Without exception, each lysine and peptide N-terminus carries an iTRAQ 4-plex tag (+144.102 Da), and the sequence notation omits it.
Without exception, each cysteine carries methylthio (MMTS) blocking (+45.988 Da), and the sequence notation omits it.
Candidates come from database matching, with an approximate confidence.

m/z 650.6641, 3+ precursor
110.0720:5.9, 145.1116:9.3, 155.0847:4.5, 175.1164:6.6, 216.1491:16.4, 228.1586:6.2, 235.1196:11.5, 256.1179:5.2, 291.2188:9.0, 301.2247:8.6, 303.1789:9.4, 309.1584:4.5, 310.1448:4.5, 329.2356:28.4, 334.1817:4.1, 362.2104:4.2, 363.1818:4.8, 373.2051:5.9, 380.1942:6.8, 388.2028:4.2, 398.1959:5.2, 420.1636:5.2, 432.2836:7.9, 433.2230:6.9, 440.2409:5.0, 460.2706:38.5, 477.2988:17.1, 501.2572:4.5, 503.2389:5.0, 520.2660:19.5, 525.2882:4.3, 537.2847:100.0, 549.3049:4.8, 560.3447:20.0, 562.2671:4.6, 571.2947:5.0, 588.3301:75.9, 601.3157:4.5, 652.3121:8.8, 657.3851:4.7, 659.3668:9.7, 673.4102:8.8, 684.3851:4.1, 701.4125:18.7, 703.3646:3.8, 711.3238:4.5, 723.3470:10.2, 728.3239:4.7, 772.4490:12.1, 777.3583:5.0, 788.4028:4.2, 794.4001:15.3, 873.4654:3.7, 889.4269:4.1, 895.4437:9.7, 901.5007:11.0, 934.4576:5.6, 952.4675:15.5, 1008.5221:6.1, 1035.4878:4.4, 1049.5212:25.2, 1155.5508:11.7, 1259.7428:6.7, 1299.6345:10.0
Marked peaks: 175.1164: y1, 303.1789: y2, 440.2409: y3, 537.2847: y4, 652.3121: y5, 723.3470: y6, 794.4001: y7, 895.4437: y8, 952.4675: y9, 1049.5212: y10, 216.1491: b1, 329.2356: b2, 460.2706: b3, 588.3301: b4, 701.4125: b5, 772.4490: b6, 901.5007: b7, 520.2660: y4-NH3, 777.3583: y7-NH3, 934.4576: y9-H2O, 571.2947: b4-NH3, 684.3851: b5-NH3, 432.2836: a3, 235.1196: internal PH, 363.1818: internal PHQ, 110.0720: immonium H, 145.1116: cleaved tag
First choice: ALMQIAEPGTAADPHQR (confidence 99%)
Modified residues: only the fixed ones
Elemental formula: C80[13C]3H136N25[15N]O26S
Bonds covered: 16 of 16
Organism: Acidithiobacillus ferrooxidans
Residues whose order the peaks leave open: none

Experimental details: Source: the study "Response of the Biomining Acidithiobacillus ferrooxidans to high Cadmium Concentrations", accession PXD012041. In terms of species, the sample is from Acidithiobacillus ferrooxidans ATCC 53993. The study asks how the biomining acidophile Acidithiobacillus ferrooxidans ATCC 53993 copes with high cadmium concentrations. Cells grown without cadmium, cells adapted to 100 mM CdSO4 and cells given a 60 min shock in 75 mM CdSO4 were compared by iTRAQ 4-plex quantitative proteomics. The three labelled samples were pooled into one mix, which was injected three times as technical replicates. The sample: strain: ATCC 53993; material: cells; itraq mix: control (114), adapted to 100 mM CdSO4 (115), 60 min shock in 75 mM CdSO4 (116). Proteins were digested with trypsin. Acquisition was done on TripleTOF 5600.